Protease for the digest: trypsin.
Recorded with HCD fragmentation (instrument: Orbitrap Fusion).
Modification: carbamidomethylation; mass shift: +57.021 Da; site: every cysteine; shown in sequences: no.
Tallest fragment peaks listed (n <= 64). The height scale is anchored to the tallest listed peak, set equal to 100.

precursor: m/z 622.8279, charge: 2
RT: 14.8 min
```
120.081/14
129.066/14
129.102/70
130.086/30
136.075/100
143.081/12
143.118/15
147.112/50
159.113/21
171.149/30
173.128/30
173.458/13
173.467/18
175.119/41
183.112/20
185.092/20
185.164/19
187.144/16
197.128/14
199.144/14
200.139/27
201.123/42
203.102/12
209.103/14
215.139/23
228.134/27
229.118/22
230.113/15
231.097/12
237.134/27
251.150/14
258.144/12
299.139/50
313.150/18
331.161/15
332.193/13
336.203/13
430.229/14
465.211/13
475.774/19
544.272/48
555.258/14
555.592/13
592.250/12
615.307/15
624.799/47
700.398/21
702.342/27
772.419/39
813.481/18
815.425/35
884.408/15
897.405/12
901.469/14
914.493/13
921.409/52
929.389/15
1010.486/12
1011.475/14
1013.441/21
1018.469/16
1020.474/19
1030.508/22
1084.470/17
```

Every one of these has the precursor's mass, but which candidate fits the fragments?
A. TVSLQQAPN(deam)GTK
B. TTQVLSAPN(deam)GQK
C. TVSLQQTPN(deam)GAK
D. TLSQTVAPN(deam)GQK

Option B. Compare the matched b and y ions: 2 for A, 10 for B, 2 for C and 8 for D.

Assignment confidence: 95%
Labelled peaks: [(129.102, "y1-18"), (130.086, "y1-17"), (147.112, "y1"), (185.092, "b2-18"), (203.102, "b2"), (258.144, "y2-17"), (313.150, "b3-18"), (331.161, "b3"), (332.193, "y3"), (430.229, "b4"), (544.272, "y5"), (615.307, "y6"), (702.342, "y7"), (815.425, "y8"), (914.493, "y9")]